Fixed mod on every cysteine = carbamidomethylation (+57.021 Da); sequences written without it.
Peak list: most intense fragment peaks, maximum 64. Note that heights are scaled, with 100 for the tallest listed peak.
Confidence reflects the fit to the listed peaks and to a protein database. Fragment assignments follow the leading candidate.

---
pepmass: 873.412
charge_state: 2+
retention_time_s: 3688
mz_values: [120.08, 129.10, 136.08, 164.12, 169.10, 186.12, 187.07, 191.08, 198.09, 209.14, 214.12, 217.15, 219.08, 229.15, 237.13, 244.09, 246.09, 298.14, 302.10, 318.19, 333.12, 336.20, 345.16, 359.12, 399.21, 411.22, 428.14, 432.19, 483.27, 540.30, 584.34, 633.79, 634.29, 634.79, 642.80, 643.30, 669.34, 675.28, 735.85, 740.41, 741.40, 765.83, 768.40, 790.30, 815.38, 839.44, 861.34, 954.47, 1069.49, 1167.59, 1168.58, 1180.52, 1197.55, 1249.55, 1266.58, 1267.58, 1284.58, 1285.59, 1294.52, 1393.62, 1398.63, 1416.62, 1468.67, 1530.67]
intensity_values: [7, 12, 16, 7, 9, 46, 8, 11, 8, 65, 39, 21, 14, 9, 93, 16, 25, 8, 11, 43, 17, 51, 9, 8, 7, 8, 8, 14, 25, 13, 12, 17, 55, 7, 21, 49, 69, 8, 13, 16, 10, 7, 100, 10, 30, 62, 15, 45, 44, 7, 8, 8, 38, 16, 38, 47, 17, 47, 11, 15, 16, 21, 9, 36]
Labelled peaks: 217.15 -> y2 +VV | 237.13 -> b2 +HV | 336.20 -> b3 +V | 483.27 -> b4 +F | 540.30 -> b5 +G | 669.34 -> b6 +E | 768.40 -> b7 +V | 839.44 -> b8 +A | 954.47 -> b9 +D | 1069.49 -> b10 +D | 1197.55 -> b11 +Q | 1284.58 -> b12 +S | 642.80 -> b12++ | 318.19 -> b3-H2O | 411.22 -> b8-H2O++ | 1180.52 -> b11-NH3 | 1266.58 -> b12-H2O | 633.79 -> b12-H2O++ | 209.14 -> a2 | 740.41 -> a7 | 186.12 -> int(NV-CO) | 187.07 -> int(GE) | 191.08 -> int(SM-CO) | 214.12 -> int(NV) | 219.08 -> int(SM) | 244.09 -> int(DQ) | 246.09 -> int(MN) | 302.10 -> int(ADD) | 333.12 -> int(SMN) | 345.16 -> int(MNV) | 359.12 -> int(DDQ) | 432.19 -> int(SMNV) | 120.08 -> Imm-F | 1267.58 -> b12-H2O 13C
First choice: HVVFGEVADDQSMNVV
Match probability: 99%
Alternatives: none in contention
Mods: none | Chemical formula: C75H116N20O26S | Share of listed intensity explained: 69% | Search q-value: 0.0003 | Source protein: Peptidyl-prolyl cis-trans isomerase (SMACR_01404, A0A8S8ZUD7) | Organism: Sordaria macrospora | Peptide ends: one end was not made by the enzyme

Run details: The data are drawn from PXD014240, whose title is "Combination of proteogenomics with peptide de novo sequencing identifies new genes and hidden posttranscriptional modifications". Source organism: Sordaria macrospora. The sample: strain: R19027 (wild type); genotype: wild type; genome: PRJNA391581; material: mycelium; time: 7 days; medium: BMM liquid medium; method: trypsin digestion, pH 8. Digestion was done with trypsin.